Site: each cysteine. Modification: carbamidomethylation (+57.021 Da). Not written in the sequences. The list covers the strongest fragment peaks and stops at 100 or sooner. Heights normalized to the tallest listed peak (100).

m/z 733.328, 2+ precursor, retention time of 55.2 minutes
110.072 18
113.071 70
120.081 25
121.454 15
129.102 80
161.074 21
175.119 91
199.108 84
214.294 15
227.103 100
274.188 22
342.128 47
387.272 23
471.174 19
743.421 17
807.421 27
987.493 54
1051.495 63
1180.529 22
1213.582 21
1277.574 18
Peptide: GMPEDEAM(+15.99)AMIVR
Match confidence: 0.75
Also possible: GMPEDEAMAM(+15.99)IVR 0.25
Same sequence; the site is what is uncertain.
Fragment assignments (best match): 161.074 (a2), 175.119 (y1), 274.188 (y2), 342.128 (int PED), 387.272 (y3), 471.174 (int PEDE), 743.421 (y7-CH4SO), 807.421 (y7), 987.493 (y9-CH4SO), 1051.495 (y9), 1180.529 (y10), 1213.582 (y11-CH4SO), 1277.574 (y11)

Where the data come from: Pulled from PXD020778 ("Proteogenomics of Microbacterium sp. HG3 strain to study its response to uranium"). The biological source of the sample is Microbacterium sp. Conditions of this sample: strain: HG3. Enzyme used for proteolysis: trypsin. Instrument for these spectra: Q Exactive HF.